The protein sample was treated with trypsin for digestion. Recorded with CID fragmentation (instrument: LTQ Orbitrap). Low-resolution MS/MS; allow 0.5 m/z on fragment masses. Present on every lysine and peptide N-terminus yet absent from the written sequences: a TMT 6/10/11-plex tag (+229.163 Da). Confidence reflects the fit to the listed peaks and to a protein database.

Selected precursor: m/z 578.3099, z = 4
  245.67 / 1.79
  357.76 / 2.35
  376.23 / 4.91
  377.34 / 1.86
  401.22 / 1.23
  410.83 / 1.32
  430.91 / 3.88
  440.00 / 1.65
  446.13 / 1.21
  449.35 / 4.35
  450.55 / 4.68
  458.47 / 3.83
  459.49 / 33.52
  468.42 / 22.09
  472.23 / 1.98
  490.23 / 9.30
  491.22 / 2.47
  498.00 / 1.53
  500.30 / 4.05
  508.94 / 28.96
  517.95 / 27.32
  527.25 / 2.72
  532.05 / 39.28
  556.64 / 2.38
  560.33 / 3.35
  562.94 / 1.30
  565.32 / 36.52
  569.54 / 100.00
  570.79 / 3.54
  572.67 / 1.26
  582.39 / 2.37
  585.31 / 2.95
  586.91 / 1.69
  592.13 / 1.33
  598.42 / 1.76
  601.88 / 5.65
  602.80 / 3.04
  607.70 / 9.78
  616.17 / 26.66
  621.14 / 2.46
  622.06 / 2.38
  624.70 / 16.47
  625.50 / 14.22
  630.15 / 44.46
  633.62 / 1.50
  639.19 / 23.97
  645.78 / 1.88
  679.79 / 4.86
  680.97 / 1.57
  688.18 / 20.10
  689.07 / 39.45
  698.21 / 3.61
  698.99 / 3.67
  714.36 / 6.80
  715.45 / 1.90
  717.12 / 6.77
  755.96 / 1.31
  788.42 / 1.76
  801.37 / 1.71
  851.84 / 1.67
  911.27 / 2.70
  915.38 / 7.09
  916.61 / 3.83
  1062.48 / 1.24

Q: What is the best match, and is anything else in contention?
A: ELLESNFTLVGDDGTNK, 99%

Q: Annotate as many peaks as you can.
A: {"y1": 376.23, "y7^2": 468.42, "y2": 490.23, "y2 isotope": 491.22, "y8-18^2": 508.94, "y8^2": 517.95, "b7^2": 532.05, "y9-18^2": 565.32, "b8^2": 582.39, "b3": 585.31, "y10-18^2 or y10-17^2": 616.17, "y10^2": 624.70, "b9^2": 639.19, "b10^2": 688.18, "y11^2": 698.21, "b4": 714.36, "b4 isotope": 715.45, "b11^2": 717.12, "b6": 915.38}

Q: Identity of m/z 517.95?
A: The ion y8^2 gives the peak at m/z 517.95; it corresponds to the last 8 residues (VGDDGTNK), charge 2+.

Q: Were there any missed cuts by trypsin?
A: No, none.